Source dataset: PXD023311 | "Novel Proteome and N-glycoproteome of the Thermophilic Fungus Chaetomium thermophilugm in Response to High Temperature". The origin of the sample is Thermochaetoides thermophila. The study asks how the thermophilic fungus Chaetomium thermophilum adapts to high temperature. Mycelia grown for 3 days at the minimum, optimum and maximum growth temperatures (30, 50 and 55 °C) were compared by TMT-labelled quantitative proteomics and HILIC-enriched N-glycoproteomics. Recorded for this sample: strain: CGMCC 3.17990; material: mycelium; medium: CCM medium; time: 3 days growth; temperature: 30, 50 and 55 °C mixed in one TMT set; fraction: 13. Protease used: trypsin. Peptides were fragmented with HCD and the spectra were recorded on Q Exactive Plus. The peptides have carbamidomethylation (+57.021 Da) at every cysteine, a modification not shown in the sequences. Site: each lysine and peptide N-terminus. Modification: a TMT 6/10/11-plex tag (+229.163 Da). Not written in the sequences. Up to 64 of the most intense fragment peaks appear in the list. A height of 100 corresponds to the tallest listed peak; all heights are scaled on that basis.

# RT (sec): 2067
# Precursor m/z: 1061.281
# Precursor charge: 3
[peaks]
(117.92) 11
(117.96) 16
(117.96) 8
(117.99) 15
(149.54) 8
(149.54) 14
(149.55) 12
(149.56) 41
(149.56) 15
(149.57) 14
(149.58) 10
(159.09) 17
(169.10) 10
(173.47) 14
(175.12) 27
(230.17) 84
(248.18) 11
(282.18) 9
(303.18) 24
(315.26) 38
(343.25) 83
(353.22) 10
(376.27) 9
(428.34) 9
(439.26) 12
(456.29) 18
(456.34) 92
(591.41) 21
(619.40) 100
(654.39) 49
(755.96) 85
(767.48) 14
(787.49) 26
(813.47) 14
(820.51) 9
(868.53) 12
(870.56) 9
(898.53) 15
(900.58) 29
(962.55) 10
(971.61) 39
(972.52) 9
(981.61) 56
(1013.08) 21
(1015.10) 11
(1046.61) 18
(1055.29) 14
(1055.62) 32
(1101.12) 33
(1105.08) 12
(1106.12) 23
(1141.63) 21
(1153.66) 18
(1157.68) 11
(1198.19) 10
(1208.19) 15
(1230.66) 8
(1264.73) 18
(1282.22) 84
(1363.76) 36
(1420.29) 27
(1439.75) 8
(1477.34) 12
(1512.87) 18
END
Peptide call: IIYPALAWTQGLDKGDLTLPTPALR
Chance of being right: 99%
Calculated mass: 3180.8317 Da; Share of listed intensity explained: 77%; From protein: arginine--tRNA ligase (CTHT_0039930, G0S8Q1); Organism: Chaetomium thermophilum
Labelled peaks: 159.09 -> immonium W, 169.10 -> int PA, 175.12 -> y1+, 230.17 -> intact tag, 282.18 -> int PAL, 315.26 -> a1+, 343.25 -> b1+, 353.22 -> int PALA, 428.34 -> a2+, 439.26 -> y4-NH3+, 456.29 -> y4+, 456.34 -> b2+, 591.41 -> a3+, 619.40 -> b3+, 654.39 -> y6+, 755.96 -> y12++, 767.48 -> y7+, 787.49 -> b5+, 813.47 -> y13++, 868.53 -> y8+, 898.53 -> y15++, 900.58 -> b6+, 962.55 -> y16++, 971.61 -> b7+, 981.61 -> y9+, 1013.08 -> y17++, 1015.10 -> b14++, 1055.29 -> precursor-H2O+++, 1055.62 -> precursor-NH3+++, 1101.12 -> b16++, 1106.12 -> y18++, 1141.63 -> y19++, 1153.66 -> y11+, 1157.68 -> b8+, 1198.19 -> y20++, 1208.19 -> b18++, 1264.73 -> b19++, 1282.22 -> y22++, 1420.29 -> y24++